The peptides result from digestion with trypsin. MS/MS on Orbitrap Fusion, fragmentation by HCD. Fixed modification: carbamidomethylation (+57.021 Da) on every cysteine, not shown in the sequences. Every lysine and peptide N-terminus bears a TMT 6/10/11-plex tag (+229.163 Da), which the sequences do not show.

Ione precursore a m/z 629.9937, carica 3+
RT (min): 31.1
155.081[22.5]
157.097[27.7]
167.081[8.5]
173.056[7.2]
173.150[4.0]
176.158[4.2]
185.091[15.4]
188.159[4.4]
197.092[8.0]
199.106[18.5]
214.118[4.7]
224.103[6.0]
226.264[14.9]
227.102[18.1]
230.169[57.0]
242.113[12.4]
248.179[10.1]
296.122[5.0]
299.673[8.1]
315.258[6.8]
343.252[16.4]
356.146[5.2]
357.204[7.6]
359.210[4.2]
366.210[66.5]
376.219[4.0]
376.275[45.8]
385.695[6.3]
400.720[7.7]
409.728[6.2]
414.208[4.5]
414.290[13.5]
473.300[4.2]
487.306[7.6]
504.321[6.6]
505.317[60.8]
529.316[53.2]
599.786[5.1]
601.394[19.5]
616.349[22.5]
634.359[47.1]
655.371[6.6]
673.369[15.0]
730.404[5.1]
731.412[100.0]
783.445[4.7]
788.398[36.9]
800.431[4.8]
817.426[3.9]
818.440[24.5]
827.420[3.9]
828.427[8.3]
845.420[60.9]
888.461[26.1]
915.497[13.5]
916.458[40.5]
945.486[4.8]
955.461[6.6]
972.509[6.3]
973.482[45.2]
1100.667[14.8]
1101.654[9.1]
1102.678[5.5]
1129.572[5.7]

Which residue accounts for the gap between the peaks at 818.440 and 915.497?
The distance between the peaks is 97.057, which fits the residue mass of proline (P), 97.053.

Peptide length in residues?
The peptide has 15 residues.

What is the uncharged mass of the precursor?
1886.959 Da, the result of (m/z minus 1.00728) times 3.

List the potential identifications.
1. LADSGDGAGPSPEEK | 99%

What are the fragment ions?
155.081,int(GP)
157.097,int(PS-CO)
167.081,int(PS-H2O)
173.056,int(GD)
185.091,int(PS)
199.106,int(PE-CO)
224.103,int(GPS-H2O)
227.102,int(PE)
230.169,intact tag
242.113,int(GPS)
315.258,a1
343.252,b1
356.146,int(PEE)
357.204,y4-H2O(2+)
366.210,y4(2+)
376.275,y1
400.720,y5-H2O(2+)
409.728,y5(2+)
414.290,b2
487.306,y2-H2O
505.317,y2
529.316,b3
599.786,y10-NH3(2+)
616.349,b4
634.359,y3
673.369,b5
731.412,y4
788.398,b6
800.431,y5-H2O
817.426,a7
818.440,y5
845.420,b7
888.461,a8
915.497,y6
916.458,b8
945.486,a9
955.461,b9-H2O
972.509,y7
973.482,b9

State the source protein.
G-patch domain and KOW motifs-containing protein (GPKOW, Q92917), residues 32 to 46.

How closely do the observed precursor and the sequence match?
The m/z should be 629.9949 in theory, so the error is -1.8 ppm.

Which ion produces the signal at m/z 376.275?
The peak at m/z 376.275 is y1: the last residue (K), charge 1+.

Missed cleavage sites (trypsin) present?
No site was missed.